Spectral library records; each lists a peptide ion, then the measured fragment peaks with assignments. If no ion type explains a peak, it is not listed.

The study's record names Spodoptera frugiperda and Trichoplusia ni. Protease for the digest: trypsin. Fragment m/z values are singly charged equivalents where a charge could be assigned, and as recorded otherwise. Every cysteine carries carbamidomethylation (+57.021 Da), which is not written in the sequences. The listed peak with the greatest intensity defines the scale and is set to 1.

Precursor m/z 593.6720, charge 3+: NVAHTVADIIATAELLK
147.112 : 0.036 <y1>
157.133 : 0.010 <internal-IA-CO>
173.091 : 0.023 <internal-AT>
185.128 : 0.012 <internal-IA>
186.124 : 0.073 <a2>
201.123 : 0.025 <internal-TV>
214.119 : 0.040 <b2>
260.197 : 0.048 <y2>
302.135 : 0.049 <internal-TAE>
314.172 : 0.031 <internal-AEL>
373.173 : 0.042 <internal-ATAE>
373.282 : 0.045 <y3>
415.217 : 0.030 <internal-TAEL>
420.761 : 0.021 <y8-H2O^2>
422.213 : 0.048 <b4>
484.315 : 0.011 <y4-H2O>
502.323 : 0.047 <y4>
523.263 : 0.062 <b5>
573.363 : 0.140 <y5>
604.316 : 0.048 <b6-H2O>
622.332 : 0.085 <b6>
674.409 : 0.392 <y6>
693.374 : 0.074 <b7>
727.436 : 0.095 <y7-H2O>
745.446 : 0.804 <y7>
790.381 : 0.040 <b8-H2O>
808.395 : 1.000 <b8>
840.523 : 0.046 <y8-H2O>
858.530 : 0.261 <y8>
893.484 : 0.129 <a9>
903.465 : 0.038 <b9-H2O>
904.467 : 0.039 <b9-H2O+i>
921.480 : 0.680 <b9>
Confidence: 0.99

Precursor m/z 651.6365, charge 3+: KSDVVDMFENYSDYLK
120.081 : 0.846 <immonium F>
129.102 : 0.105 <y1-H2O>
130.086 : 0.031 <y1-NH3>
136.076 : 0.427 <immonium Y>
147.113 : 0.141 <y1>
203.066 : 0.017 <internal-SD>
215.102 : 0.019 <internal-DV>
226.082 : 0.032 <internal-EN-H2O>
244.092 : 0.021 <internal-EN>
247.074 : 0.021 <internal-DM>
249.122 : 0.026 <internal-FE-CO>
260.198 : 0.128 <y2>
277.117 : 0.119 <internal-FE>
302.134 : 0.023 <internal-SDV>
331.162 : 0.032 <b3>
348.119 : 0.017 <internal-YSD-H2O>
366.129 : 0.211 <internal-YSD>
391.159 : 0.022 <internal-FEN>
394.694 : 0.022 <y6^2>
401.207 : 0.029 <internal-SDVV>
402.236 : 0.054 <a4>
412.221 : 0.024 <b4-H2O>
423.260 : 0.209 <y3>
430.231 : 0.132 <b4>
480.170 : 0.031 <internal-NYSD>
501.304 : 0.024 <a5>
529.299 : 0.200 <b5>
538.286 : 0.123 <y4>
625.318 : 0.600 <y5>
644.326 : 0.788 <b6>
747.371 : 0.078 <a7>
757.355 : 0.068 <b7-H2O>
775.365 : 1.000 <b7>
788.385 : 0.388 <y6>
885.403 : 0.238 <y7-NH3>
902.427 : 0.696 <y7>
922.436 : 0.355 <b8>
1013.461 : 0.129 <y8-H2O>
1014.445 : 0.324 <y8-NH3>
1031.472 : 0.507 <y8>
1033.465 : 0.033 <b9-H2O>
1051.473 : 0.179 <b9>
1148.493 : 0.028 <b10-NH3>
1161.525 : 0.062 <y9-NH3>
1165.522 : 0.147 <b10>
1178.542 : 0.156 <y9>
Confidence: 0.99

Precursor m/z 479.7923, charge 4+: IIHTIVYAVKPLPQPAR
136.076 : 0.373 <immonium Y>
172.108 : 0.085 <y3^2>
175.119 : 0.177 <y1>
183.149 : 0.032 <internal-PL-CO>
185.165 : 0.112 <internal-IV-CO>
199.181 : 0.026 <a2>
207.113 : 0.032 <internal-YA-CO>
211.145 : 0.073 <internal-PL>
213.160 : 0.027 <internal-IV>
226.119 : 0.076 <internal-PQ>
227.177 : 0.021 <b2>
228.170 : 0.071 <internal-VK>
235.108 : 0.102 <internal-YA>
246.157 : 0.032 <y2>
284.664 : 0.044 <y5^2>
325.197 : 0.032 <y3-H2O>
326.183 : 0.042 <y3-NH3>
339.240 : 0.114 <internal-KPL>
343.209 : 1.000 <y3>
352.198 : 0.027 <internal-IHT>
364.237 : 0.123 <b3>
389.730 : 0.024 <y7^2>
447.272 : 0.107 <b4-H2O>
451.265 : 0.029 <internal-HTIV>
465.283 : 0.155 <b4>
471.270 : 0.038 <y4>
560.355 : 0.244 <b5-H2O>
568.320 : 0.196 <y5>
578.370 : 0.193 <b5>
677.438 : 0.315 <b6>
681.404 : 0.028 <y6>
761.434 : 0.181 <y7-NH3>
778.457 : 0.890 <y7>
840.494 : 0.083 <b7>
906.553 : 0.161 <y8>
911.539 : 0.084 <b8>
1010.599 : 0.132 <b9>
1076.661 : 0.067 <y10>
1239.724 : 0.203 <y11>
1348.846 : 0.095 <b12>
Confidence: 0.99

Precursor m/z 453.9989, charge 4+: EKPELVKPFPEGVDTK
120.081 : 0.135 <immonium F>
129.103 : 0.912 <y1-H2O>
130.087 : 0.135 <y1-NH3>
147.113 : 0.386 <y1>
157.098 : 0.049 <internal-GV>
199.108 : 0.053 <internal-PE-CO>
217.083 : 0.048 <internal-DT>
217.133 : 0.166 <internal-PF-CO>
226.155 : 0.329 <internal-KP>
227.103 : 0.294 <internal-PE>
230.150 : 0.063 <a2>
240.135 : 0.480 <b2-H2O>
245.129 : 0.064 <internal-PF>
248.161 : 0.859 <y2>
272.123 : 0.045 <internal-GVD>
340.188 : 0.172 <b6-NH3^2>
345.177 : 0.068 <y3-H2O>
363.189 : 0.409 <y3>
373.175 : 0.104 <internal-GVDT>
373.225 : 0.597 <internal-KPF>
439.256 : 0.129 <internal-PELV>
462.261 : 0.071 <y4>
466.231 : 0.161 <b4-H2O>
498.217 : 0.041 <internal-PEGVD>
519.278 : 1.000 <y5>
579.312 : 0.114 <b5-H2O>
597.325 : 0.049 <b5>
630.311 : 0.437 <y6-H2O>
648.320 : 0.216 <y6>
678.390 : 0.495 <b6-H2O>
696.390 : 0.139 <b6>
824.495 : 0.045 <b7>
1050.597 : 0.438 <b9-H2O>
1068.609 : 0.496 <b9>
Confidence: 0.99